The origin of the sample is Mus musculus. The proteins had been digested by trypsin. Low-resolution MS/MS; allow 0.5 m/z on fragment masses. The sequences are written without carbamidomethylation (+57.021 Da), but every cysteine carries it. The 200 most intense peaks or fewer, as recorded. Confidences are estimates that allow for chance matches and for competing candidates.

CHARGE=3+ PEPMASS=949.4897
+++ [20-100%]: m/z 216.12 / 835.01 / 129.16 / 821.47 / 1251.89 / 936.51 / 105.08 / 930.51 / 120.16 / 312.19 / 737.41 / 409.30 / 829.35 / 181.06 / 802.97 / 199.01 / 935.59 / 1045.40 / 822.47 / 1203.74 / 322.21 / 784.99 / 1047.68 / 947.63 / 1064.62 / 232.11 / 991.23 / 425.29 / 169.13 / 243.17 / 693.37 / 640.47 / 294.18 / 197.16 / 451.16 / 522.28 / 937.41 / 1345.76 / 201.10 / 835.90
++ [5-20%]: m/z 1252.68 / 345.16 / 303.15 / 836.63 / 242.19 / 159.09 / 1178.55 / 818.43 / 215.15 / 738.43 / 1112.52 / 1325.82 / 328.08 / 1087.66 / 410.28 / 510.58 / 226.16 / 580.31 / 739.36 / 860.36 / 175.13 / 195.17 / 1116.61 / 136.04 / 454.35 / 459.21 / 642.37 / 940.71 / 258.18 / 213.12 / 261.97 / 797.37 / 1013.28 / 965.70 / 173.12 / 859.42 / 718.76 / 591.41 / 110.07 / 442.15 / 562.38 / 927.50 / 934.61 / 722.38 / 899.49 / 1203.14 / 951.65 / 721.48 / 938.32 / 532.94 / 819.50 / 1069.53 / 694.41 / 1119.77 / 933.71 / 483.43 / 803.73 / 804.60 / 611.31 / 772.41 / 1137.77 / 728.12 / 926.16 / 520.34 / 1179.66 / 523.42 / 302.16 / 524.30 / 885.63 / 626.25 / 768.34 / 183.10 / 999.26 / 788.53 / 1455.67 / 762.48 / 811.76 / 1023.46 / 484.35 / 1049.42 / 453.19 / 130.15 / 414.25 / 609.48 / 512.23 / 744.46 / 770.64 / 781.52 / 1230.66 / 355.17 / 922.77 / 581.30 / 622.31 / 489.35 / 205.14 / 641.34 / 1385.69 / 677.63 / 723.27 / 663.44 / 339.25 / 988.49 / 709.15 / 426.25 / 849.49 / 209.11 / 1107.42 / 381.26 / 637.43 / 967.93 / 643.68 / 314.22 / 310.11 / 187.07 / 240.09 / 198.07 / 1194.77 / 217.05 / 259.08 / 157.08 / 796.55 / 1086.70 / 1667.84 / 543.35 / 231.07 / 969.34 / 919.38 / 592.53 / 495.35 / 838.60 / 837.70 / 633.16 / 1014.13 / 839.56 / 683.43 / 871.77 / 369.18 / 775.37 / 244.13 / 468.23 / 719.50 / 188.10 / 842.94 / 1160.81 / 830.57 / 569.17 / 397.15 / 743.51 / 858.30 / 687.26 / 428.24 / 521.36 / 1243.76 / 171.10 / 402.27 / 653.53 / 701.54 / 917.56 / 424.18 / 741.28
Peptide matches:
#1 SQEPPVDLSKVVIEFNKDQLEEFR	very strong
Formula: C127H200N32O42; Calculated monoisotopic mass: 2845.4498 Da; Error: -0.9 ppm; Taxon: Mus musculus
Annotated peaks: imm. F (120.16) | y1 (175.13) | b2 (216.12) | y2 (322.21) | b3 (345.16) | b4-H2O (424.18) | b4 (442.15) | b5-NH3 (522.28) | y4 (580.31) | b12(2+) (640.47) | y5 (693.37) | y18(3+) (737.41) | y6 (821.47) | y6 13C (822.47) | b15(2+) (835.01) | b8-NH3 (849.49) | y7 (936.51) | y7 13C (937.41) | y16(2+) (991.23) | y17(2+) (1047.68) | y8 (1064.62) | y9 (1178.55) | y9 13C (1179.66) | y20(2+) (1203.14) | y21(2+) (1251.89)